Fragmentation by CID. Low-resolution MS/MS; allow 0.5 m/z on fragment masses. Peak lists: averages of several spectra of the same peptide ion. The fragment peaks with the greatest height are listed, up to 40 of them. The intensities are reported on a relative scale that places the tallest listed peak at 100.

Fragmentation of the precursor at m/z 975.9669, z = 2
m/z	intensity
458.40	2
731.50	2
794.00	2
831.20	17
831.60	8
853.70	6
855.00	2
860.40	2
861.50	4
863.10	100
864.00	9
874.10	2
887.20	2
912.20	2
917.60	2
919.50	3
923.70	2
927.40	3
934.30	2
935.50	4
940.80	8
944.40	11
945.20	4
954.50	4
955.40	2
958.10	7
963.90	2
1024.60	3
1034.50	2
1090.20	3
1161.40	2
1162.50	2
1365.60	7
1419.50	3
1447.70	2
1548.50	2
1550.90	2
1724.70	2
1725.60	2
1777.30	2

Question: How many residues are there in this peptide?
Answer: 16 residues.

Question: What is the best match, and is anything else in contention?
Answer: IIPM(+15.99)DGFHYSLEELDR
Conf.: confident, 99%

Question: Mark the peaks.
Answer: [(863.10, "y14^2"), (831.20, "b14^2"), (1365.60, "y11"), (861.50, "y7"), (1024.60, "y8"), (1419.50, "b12"), (927.40, "b8"), (919.50, "y15^2"), (1725.60, "y14 M+1"), (1724.70, "y14")]

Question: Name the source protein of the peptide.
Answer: Putative uridine kinase C227.14 (SPAC227.14, Q9UTC5), residues 64 to 79.